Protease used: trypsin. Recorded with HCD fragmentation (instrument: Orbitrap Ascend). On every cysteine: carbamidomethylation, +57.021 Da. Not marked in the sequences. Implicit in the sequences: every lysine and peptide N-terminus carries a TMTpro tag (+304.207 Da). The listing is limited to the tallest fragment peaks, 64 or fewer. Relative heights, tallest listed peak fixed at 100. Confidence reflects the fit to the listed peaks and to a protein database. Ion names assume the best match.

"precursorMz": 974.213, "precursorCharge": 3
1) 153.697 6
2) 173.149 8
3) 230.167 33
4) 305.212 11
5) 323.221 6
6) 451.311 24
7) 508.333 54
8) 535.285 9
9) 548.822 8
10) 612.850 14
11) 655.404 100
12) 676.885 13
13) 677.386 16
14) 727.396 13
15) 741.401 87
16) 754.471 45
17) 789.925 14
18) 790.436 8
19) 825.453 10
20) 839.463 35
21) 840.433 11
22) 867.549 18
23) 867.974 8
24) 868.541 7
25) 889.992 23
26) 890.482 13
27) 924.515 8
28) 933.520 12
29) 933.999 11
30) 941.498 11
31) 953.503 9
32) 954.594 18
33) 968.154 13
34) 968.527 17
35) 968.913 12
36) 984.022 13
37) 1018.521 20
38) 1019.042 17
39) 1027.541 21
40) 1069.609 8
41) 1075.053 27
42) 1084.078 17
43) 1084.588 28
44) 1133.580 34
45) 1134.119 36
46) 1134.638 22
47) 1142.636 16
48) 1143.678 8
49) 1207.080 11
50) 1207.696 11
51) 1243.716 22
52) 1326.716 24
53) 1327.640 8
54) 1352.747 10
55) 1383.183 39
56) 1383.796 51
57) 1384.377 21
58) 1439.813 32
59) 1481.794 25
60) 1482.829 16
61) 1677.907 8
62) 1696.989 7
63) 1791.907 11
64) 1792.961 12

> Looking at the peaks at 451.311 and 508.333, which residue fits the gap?
Spacing 57.022 -> glycine (G), residue mass 57.021.

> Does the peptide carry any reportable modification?
No, there is none to report.

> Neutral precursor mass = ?
Result 2919.617 Da; calc: (m/z − 1.00728) × 3.

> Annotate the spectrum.
305.212 -> intact tag, 451.311 -> y1, 508.333 -> y2, 548.822 -> b4²⁺, 612.850 -> b5²⁺, 655.404 -> y3, 676.885 -> b6²⁺, 677.386 -> b6²⁺ isotope, 741.401 -> b7²⁺, 754.471 -> y4, 789.925 -> b8²⁺, 839.463 -> b9²⁺, 867.549 -> y5, 889.992 -> b10²⁺, 954.594 -> y6, 968.527 -> prec-NH3³⁺, 984.022 -> b12²⁺, 1018.521 -> b13-H2O²⁺, 1019.042 -> b13-NH3²⁺, 1027.541 -> b13²⁺, 1084.078 -> b14²⁺, 1084.588 -> b14²⁺ isotope, 1243.716 -> y9, 1352.747 -> b6, 1439.813 -> y11, 1481.794 -> b7, 1677.907 -> b9

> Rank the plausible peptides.
#1 TEEKQQEPVTSTSLVFGK | confident, 99%